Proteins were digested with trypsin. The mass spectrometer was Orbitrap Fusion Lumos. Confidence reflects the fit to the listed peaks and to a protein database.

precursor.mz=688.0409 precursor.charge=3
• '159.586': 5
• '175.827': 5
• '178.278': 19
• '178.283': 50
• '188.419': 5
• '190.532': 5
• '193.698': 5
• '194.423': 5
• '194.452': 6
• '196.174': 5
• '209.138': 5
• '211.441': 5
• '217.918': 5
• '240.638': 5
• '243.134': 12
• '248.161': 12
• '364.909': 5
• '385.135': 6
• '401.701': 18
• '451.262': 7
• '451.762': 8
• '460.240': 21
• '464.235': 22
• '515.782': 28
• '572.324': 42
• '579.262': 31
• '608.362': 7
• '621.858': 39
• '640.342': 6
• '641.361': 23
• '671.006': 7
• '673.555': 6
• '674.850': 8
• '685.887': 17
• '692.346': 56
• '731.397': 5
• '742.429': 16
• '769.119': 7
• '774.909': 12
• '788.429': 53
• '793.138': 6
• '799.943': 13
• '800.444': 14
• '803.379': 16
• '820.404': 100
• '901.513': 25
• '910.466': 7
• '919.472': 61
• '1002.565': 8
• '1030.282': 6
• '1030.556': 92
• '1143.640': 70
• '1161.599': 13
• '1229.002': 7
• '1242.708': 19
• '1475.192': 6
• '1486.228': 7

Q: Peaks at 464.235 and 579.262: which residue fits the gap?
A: The spacing comes out at 115.027. That corresponds to aspartate (D), residue mass 115.027.

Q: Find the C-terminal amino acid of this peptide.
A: Lysine (K).

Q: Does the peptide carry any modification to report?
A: No, nothing to report.

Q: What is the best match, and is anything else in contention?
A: RLLEEFLELVQIDSETK
Probability: 99%

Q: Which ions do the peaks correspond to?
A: 243.134: internal-LE, 248.161: y2, 401.701: y7-18^2, 451.262: b7^2, 460.240: y8^2, 464.235: y4, 515.782: b8^2, 572.324: b9^2, 579.262: y5, 621.858: b10^2, 641.361: b5, 685.887: b11^2, 692.346: y6, 742.429: b12^2, 788.429: b6, 799.943: b13^2, 800.444: b13^2 M+1, 803.379: y7-17, 820.404: y7, 901.513: b7, 919.472: y8, 1002.565: a8, 1030.556: b8, 1143.640: b9, 1161.599: y10, 1242.708: b10

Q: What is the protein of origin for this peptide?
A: Uncharacterized protein YqjE (yqjE, P54542), residues 6 to 22.

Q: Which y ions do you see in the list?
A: y2, y4, y5, y6, y7, y8 and y10.

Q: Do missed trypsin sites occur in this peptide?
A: Yes, 1; the enzyme did not cut after R1.